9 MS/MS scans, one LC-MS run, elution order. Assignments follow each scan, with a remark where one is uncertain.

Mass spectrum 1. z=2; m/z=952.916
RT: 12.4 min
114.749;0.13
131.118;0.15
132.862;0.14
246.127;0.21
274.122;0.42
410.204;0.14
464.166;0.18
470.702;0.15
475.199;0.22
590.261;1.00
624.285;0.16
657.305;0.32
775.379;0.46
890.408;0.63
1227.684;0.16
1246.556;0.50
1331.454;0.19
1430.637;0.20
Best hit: LC(cam)NSPSPQMN(deam)GKPC(cam)EGK
Estimated probability: 90%
Other candidates: none in contention
Mods: carbamidomethylation on C2, deamidation on N10 and carbamidomethylation on C14; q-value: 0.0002
Assignments: 246.127 = a2+, 274.122 = b2+, 410.204 = internal-PSPQ, 475.199 = b4+, 590.261 = y5+, 657.305 = internal-PQMN(deam)GK, 775.379 = y7+, 890.408 = y8+, 1246.556 = y11+, 1430.637 = y13+

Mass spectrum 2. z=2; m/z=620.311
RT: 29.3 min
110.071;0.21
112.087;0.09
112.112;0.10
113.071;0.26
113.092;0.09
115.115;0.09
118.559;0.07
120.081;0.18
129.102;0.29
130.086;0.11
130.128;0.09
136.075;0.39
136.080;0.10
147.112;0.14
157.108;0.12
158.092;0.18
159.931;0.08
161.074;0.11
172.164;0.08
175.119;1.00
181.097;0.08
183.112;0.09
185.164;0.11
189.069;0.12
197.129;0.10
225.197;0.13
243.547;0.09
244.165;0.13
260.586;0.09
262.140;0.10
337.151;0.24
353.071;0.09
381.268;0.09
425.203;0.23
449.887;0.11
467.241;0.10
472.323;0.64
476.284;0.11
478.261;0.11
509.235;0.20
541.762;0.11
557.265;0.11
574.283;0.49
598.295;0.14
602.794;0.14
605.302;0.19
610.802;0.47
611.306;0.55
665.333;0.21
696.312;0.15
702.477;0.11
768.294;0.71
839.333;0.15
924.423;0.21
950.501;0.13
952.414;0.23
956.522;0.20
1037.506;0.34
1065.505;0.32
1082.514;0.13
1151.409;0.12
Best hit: GMTNINDALLR with a sodium ion in place of a proton (+21.982 Da) (unlocalised)
Estimated probability: 90%
Other candidates: none in contention
Assignments: 112.087 = immonium R-NH3, 157.108 = y1-H2O+, 158.092 = y1-NH3+, 161.074 = a2+, 175.119 = y1+, 189.069 = b2+, 467.241 = y8-NH3++, 472.323 = y4+, 611.306 = precursor-H2O++, 768.294 = b7+, 839.333 = b8+, 924.423 = a9+, 950.501 = y8+, 952.414 = b9+, 1037.506 = a10+, 1065.505 = b10+

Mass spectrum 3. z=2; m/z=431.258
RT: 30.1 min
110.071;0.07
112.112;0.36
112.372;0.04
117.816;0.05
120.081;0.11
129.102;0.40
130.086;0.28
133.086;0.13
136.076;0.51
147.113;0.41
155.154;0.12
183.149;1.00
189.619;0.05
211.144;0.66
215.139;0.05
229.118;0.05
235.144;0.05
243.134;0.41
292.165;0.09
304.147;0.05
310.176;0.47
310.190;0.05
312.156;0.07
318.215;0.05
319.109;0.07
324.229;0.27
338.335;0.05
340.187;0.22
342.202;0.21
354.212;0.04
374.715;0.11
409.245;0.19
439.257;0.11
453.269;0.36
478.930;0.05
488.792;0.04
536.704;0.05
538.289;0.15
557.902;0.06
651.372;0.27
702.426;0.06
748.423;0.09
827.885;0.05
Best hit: no reliable match

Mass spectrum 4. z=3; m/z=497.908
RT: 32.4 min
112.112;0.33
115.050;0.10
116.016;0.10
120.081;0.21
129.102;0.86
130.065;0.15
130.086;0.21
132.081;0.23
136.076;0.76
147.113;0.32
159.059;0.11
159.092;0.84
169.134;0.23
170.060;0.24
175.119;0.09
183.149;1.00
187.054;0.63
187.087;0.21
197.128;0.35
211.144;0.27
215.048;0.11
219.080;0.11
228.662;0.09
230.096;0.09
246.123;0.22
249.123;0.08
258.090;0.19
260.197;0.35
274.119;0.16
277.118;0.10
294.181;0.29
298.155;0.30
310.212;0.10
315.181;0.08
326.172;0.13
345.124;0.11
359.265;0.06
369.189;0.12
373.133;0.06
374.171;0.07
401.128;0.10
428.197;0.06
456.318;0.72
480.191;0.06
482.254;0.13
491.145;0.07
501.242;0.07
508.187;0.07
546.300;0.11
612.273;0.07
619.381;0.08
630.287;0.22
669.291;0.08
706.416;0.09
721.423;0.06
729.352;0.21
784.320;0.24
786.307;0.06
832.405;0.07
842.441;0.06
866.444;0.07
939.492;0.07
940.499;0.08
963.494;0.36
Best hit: C(pyrocam)AWKPC(cam)SYPVIK
Estimated probability: 75%
Other candidates: none in contention
Assignments: 116.016 = a1+, 129.102 = y1-H2O+, 130.086 = y1-NH3+, 136.076 = immonium Y, 147.113 = y1+, 159.092 = immonium W, 187.054 = a2+, 215.048 = b2+, 228.662 = y4++, 260.197 = y2+, 310.212 = internal-PVI, 345.124 = internal-PC(cam)S, 359.265 = y3+, 373.133 = a3+, 401.128 = b3+, 456.318 = y4+, 482.254 = y8++, 508.187 = internal-PC(cam)SY, 546.300 = y9++, 619.381 = y5+, 706.416 = y6+, 786.307 = b6+, 866.444 = y7+, 963.494 = y8+

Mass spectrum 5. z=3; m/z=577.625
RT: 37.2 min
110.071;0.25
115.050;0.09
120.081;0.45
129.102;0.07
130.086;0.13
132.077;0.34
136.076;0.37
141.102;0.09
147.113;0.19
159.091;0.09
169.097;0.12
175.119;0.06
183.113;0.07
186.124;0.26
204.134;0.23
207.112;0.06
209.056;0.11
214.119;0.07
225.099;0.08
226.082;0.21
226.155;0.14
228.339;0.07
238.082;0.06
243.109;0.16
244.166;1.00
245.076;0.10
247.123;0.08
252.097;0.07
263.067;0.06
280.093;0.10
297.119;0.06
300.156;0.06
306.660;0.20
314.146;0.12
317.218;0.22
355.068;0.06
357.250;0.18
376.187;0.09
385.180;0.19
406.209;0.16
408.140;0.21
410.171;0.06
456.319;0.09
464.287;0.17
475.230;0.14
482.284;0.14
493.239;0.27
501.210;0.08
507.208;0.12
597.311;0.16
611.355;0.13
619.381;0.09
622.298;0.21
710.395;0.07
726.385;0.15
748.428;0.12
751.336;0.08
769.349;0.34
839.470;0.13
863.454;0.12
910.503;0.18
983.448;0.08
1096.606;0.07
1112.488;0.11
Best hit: (+26)-IEHSFEVDEYVLPK
Estimated probability: 85%
Other candidates: none in contention
Mods: an acetaldehyde adduct on the N-terminus; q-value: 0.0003
Assignments: 110.071 = immonium H, 120.081 = immonium F, 129.102 = y1-H2O+, 130.086 = y1-NH3+, 136.076 = immonium Y, 147.113 = y1+, 225.099 = internal-HS, 226.155 = y2-H2O+, 244.166 = y2+, 245.076 = internal-DE, 247.123 = b4++, 357.250 = y3+, 376.187 = internal-FEV, 385.180 = b6++, 406.209 = b3+, 408.140 = internal-DEY, 456.319 = y4+, 475.230 = b4-H2O+, 493.239 = b4+, 501.210 = internal-EHSF, 507.208 = internal-VDEY, 619.381 = y5+, 622.298 = b5-H2O+, 748.428 = y6+, 751.336 = b6-H2O+, 769.349 = b6+, 863.454 = y7+, 983.448 = b8+, 1112.488 = b9+

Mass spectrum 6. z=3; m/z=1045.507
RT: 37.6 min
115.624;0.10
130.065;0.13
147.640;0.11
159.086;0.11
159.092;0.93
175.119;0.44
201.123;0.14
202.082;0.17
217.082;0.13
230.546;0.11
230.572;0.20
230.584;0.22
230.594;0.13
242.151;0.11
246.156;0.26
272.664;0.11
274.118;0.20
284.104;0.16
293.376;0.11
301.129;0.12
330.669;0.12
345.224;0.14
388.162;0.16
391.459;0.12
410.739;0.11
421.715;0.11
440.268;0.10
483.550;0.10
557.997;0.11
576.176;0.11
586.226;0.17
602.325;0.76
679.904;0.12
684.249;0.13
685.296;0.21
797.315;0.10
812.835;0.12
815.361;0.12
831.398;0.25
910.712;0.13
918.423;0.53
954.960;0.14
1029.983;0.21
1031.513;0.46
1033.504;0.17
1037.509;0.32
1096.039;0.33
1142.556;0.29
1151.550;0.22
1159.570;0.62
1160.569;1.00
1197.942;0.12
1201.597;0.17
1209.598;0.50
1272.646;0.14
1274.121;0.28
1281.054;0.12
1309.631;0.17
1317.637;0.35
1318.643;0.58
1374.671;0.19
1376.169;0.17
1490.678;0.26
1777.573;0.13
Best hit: unassigned

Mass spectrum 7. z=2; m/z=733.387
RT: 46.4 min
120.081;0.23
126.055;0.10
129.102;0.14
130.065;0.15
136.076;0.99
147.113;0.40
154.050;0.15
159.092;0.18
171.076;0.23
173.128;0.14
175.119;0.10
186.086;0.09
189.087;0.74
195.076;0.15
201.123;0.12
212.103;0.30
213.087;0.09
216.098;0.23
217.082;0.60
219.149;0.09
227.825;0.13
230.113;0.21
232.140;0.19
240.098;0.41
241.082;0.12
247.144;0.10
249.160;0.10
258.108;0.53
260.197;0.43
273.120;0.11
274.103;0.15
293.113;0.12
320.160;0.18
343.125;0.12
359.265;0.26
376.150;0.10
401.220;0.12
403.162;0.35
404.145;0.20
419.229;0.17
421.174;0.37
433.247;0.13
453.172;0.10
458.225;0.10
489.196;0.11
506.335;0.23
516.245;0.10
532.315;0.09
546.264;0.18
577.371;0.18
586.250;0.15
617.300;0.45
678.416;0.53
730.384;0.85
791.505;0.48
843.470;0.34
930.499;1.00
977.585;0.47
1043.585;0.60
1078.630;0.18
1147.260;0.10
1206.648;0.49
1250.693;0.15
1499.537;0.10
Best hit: SQGN(deam)TWLTAFVLK
Estimated probability: 60%
Other candidates: SQ(deam)GNTWLTAFVLK 35%
Positional isomers that this scan does not fully resolve.
Assignments (top candidate): 120.081 = immonium F, 129.102 = y1-H2O+, 147.113 = y1+, 159.092 = immonium W, 216.098 = b2+, 260.197 = y2+, 273.120 = b3+, 274.103 = internal-GN(deam)T, 320.160 = internal-TAF, 359.265 = y3+, 401.220 = internal-TWL, 403.162 = internal-N(deam)TW, 419.229 = internal-TAFV, 433.247 = internal-LTAF, 489.196 = b5+, 506.335 = y4+, 516.245 = internal-N(deam)TWL, 577.371 = y5+, 678.416 = y6+, 791.505 = y7+, 977.585 = y8+, 1078.630 = y9+, 1250.693 = y11+

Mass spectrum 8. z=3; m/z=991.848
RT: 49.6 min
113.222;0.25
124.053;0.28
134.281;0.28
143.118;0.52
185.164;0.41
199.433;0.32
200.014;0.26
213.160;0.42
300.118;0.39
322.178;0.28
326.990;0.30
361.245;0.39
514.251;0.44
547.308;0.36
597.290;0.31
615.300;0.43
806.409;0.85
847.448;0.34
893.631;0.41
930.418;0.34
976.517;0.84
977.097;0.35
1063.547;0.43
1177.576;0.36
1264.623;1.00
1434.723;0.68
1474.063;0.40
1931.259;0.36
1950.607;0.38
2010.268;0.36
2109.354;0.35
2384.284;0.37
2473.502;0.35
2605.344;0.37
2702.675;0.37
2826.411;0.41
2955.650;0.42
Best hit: VLPDSLTTWEIQGVGISNSGIC(cam)VADTLK
Estimated probability: 90%
Other candidates: none in contention
Mods: carbamidomethylation on C22; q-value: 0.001; Specificity: one end was not made by the enzyme
Assignments: 185.164 = a2+, 213.160 = b2+, 300.118 = internal-PDS, 361.245 = y3+, 514.251 = internal-PDSLT, 547.308 = y5+, 615.300 = internal-PDSLTT, 806.409 = y7+, 976.517 = y9+, 1063.547 = y10+, 1177.576 = y11+, 1264.623 = y12+, 1434.723 = y14+

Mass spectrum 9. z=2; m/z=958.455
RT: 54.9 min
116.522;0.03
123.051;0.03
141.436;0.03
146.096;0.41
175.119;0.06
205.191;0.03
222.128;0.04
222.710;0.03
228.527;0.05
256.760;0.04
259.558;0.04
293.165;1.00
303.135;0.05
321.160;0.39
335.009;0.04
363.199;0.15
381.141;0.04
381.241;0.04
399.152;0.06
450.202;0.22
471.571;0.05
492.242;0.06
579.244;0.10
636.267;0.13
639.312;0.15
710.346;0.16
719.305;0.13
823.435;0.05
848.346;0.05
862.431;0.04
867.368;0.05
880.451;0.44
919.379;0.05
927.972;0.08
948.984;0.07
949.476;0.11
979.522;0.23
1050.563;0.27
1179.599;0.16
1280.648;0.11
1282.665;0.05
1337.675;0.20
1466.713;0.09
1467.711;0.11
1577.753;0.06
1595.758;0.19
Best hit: (+26)-FFEEGTEAVGLAFESTR
Estimated probability: 65%
Other candidates: none in contention
Assignments: 146.096 = a1+, 175.119 = y1+, 293.165 = a2+, 321.160 = b2+, 363.199 = y3+, 450.202 = b3+, 492.242 = y4+, 579.244 = b4+, 636.267 = b5+, 639.312 = y5+, 710.346 = y6+, 719.305 = b6-H2O+, 823.435 = y7+, 848.346 = b7-H2O+, 880.451 = y8+, 919.379 = b8-H2O+, 979.522 = y9+, 1050.563 = y10+, 1179.599 = y11+, 1280.648 = y12+, 1337.675 = y13+, 1466.713 = y14+, 1467.711 = y14+ M+1, 1577.753 = y15-H2O+, 1595.758 = y15+

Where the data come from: Proteolysis: trypsin. The mass spectrometer was Q Exactive.